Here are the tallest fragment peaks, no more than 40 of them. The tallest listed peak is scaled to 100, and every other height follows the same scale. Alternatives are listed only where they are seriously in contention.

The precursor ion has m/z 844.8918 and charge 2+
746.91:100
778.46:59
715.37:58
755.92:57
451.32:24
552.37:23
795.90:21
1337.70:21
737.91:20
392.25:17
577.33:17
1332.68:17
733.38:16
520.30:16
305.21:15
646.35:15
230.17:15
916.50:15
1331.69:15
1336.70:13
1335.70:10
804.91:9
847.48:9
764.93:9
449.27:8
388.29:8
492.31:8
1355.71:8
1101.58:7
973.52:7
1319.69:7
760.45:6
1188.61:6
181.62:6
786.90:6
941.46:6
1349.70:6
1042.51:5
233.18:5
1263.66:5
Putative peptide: [TMTpro]-SGAGS[Phospho]S[Phospho]PETK[TMTpro]
P(correct): 99%
Explained intensity: 35% | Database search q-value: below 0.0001 | Protein match: Serine/arginine repetitive matrix protein 2 (SRRM2, Q9UQ35) | Protein positions: 1214-1223 | Organism: Homo sapiens | Observed mass: 1687.769 Da
Fragment ions: 305.21 -> whole tag | 392.25 -> b1 | 449.27 -> b2 | 451.32 -> y1 | 492.31 -> a3 | 520.30 -> b3 | 552.37 -> y2 | 577.33 -> b4 | 646.35 -> b5-H3PO4 | 760.45 -> y4-H2O | 778.46 -> y4 | 795.90 -> p-H3PO4++ | 847.48 -> y5-H3PO4

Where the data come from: Sampled organism(s): Homo sapiens. Recorded for this sample: strain: RPE1; material: cells; tmt mix: wild type and Cdh1 mutant, barasertib and untreated. Cleavage enzyme: trypsin. Fragmentation: HCD; instrument: Orbitrap Eclipse.